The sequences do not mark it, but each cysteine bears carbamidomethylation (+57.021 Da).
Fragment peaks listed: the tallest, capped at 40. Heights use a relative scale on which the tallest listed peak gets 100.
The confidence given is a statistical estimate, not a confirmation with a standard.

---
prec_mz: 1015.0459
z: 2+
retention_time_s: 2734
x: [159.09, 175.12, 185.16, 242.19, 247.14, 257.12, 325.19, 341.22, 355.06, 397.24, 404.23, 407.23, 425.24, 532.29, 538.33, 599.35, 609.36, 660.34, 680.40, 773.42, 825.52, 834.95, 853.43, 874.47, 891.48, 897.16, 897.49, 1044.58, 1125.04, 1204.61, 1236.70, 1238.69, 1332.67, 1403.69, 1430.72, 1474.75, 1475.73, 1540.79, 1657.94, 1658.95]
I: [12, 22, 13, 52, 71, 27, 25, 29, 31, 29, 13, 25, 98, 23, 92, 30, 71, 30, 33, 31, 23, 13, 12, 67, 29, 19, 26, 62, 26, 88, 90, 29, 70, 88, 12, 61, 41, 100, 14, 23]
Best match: QLSLLAAQCGLTLQQTQR (confidence 0.99)
Mods: only the fixed ones
Theoretical neutral mass: 2028.0786 Da
Mass error: -0.7 ppm
Share of listed intensity explained: 53%
Bond coverage: 11 of 17
Protein: Ceramide synthase 4 (CERS4, Q9HA82)
Taxon: Homo sapiens
Measured neutral mass: 2028.077 Da
Residues the ladder does not order: Q1-L5, G10-L11, T16-Q17
What each peak is:
b4-NH3	425.24
b5-NH3	538.33
y12	1403.69
y10	1204.61
b6-NH3	609.36
y11	1332.67
y7	874.47
y9	1044.58
y13	1474.75
b7-NH3	680.40
y6	773.42
y5	660.34
int(QQ)	257.12
y4	532.29
y1	175.12
y3	404.23

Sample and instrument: The sample was obtained from Homo sapiens. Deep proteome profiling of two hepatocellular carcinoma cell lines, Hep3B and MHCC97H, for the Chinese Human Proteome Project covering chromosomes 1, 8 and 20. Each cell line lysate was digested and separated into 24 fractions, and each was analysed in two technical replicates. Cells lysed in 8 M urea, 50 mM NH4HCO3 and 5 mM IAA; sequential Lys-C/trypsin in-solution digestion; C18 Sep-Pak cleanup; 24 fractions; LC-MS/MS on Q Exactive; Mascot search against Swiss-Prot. The sample: run type: fraction series; strain: Hep3B; material: cells; health: hepatocellular carcinoma; method: Q Exactive, data-dependent LC-MS/MS; fraction: fraction 18. Fragmentation by HCD.